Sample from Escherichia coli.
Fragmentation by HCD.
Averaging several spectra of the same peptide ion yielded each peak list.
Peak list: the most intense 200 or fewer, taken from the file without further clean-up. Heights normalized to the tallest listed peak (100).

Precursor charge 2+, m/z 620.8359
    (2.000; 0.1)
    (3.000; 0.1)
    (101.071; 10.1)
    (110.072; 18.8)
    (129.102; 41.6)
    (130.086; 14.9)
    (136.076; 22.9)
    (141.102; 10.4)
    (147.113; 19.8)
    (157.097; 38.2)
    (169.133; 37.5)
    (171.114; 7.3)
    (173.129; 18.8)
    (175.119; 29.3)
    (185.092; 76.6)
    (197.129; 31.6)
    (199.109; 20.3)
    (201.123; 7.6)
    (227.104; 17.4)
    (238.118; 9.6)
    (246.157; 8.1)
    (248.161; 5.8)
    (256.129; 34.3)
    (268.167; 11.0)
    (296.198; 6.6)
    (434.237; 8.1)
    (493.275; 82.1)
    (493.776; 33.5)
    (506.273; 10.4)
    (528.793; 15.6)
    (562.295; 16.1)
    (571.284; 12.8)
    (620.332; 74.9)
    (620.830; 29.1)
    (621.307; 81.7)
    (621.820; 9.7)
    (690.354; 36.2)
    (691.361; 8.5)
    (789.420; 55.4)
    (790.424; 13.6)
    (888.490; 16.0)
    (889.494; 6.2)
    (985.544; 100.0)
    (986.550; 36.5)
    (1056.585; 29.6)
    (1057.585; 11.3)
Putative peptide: SPAPVVQQTSAR [99%]
Explained intensity: 67%; Bonds covered: 9 of 11; Source protein: Outer membrane protein TolC (tolC, P02930)
What each peak is: y1 175.119; y2 246.157; y4 434.237; y5 562.295; y6 690.354; y7 789.420; y8 888.490; y9 985.544; y9++ 493.275; y10 1056.585; y10++ 528.793; b2 185.092; b3 256.129; b3-H2O 238.118; a2 157.097; precursor++ 620.830; int PV-CO 169.133; int PV 197.129; int APV 268.167; int PVV 296.198; imm Q 101.071; y9++ M+1 493.776; y6 M+1 691.361; y7 M+1 790.424; y8 M+1 889.494; y9 M+1 986.550; y10 M+1 1057.585